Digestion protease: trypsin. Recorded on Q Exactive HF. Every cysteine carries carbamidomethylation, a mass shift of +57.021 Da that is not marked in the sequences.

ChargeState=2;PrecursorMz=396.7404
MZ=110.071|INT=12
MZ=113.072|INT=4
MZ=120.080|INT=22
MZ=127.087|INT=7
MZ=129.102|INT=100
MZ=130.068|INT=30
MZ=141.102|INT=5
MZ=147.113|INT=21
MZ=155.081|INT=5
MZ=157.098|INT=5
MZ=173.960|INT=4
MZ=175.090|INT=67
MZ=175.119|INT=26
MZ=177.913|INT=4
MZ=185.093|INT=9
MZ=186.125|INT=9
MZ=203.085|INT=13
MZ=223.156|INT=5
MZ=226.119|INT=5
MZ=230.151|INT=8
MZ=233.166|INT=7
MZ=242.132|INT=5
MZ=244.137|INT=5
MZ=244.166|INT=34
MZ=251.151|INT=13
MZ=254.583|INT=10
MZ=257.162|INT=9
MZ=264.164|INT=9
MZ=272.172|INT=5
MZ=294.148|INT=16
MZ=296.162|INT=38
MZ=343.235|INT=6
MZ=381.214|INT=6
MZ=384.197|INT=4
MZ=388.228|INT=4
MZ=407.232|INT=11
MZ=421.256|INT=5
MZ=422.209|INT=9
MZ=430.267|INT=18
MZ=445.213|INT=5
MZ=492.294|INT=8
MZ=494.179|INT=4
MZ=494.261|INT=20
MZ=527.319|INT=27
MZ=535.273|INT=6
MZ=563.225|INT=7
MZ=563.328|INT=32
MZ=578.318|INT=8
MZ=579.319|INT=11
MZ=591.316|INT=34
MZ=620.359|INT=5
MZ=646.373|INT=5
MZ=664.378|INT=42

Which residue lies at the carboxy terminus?
That is arginine (R).

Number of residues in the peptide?
Residues: 7.

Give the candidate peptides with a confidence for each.
  KTAAFVR | near certain, 99%

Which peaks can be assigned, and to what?
175.12	y1
421.26	y3
492.29	y4
563.33	y5
664.38	y6
230.15	b2
257.16	y2-NH3
646.37	y6-H2O
388.23	parent-NH3^2+
120.08	immonium F

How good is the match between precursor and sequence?
Calculated m/z: 396.7400; error: +1.1 ppm.

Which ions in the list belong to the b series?
b2.

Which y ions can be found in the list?
y1, y3, y4, y5 and y6.

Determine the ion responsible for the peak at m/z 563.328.
That peak, m/z 563.328, is y5: the last 5 residues (AAFVR), charge 1+.